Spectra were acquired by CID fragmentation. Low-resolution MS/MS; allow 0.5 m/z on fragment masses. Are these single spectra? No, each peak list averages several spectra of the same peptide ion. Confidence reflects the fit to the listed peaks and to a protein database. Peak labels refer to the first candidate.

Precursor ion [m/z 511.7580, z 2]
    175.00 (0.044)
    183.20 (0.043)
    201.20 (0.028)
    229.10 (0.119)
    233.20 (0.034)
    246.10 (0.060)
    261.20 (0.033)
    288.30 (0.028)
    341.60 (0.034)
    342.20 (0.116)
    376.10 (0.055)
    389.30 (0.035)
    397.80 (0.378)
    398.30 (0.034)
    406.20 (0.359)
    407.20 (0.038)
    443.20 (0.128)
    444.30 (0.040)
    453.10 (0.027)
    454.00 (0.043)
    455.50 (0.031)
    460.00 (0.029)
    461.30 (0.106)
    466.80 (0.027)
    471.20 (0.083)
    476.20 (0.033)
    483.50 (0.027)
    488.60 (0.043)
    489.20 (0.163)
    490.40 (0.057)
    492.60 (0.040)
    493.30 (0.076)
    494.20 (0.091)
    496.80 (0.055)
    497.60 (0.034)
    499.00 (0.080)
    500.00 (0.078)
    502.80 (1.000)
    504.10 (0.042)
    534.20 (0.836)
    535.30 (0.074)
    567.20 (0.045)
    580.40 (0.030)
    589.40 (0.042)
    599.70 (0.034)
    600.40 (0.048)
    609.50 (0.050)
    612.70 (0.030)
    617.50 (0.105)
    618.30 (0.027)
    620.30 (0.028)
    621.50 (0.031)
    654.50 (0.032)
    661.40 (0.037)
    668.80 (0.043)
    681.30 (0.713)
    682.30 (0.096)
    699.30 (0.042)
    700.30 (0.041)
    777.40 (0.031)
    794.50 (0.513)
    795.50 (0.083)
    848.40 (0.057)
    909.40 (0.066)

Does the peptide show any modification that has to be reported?
Yes. Modification entry: carbamidomethylation on C6.

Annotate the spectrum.
a2 at 201.20; b2 at 229.10; y2 at 246.10; b3 at 342.20; y6^2+ at 397.80; y3 at 406.20; y3 isotope at 407.20; a4 at 461.30; b4-H2O at 471.20; b4 at 489.20; b4 isotope at 490.40; parent-H2O^2+ at 502.80; y4 at 534.20; y4 isotope at 535.30; b5 at 617.50; y5 at 681.30; y5 isotope at 682.30; y6 at 794.50; y6 isotope at 795.50; b7 at 848.40; y7 at 909.40

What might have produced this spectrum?
LDLFQC[+57.0215]AR
Estimated confidence: very strong, 99%

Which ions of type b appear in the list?
b2, b3, b4, b5 and b7.

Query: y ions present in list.
y2, y3, y4, y5, y6 and y7.

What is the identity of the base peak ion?
m/z 502.80: parent-H2O^2+, the whole peptide after loss of water.

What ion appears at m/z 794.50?
Ion: y6. m/z: 794.50. Corresponds to the last 6 residues (LFQCAR), charge 1+.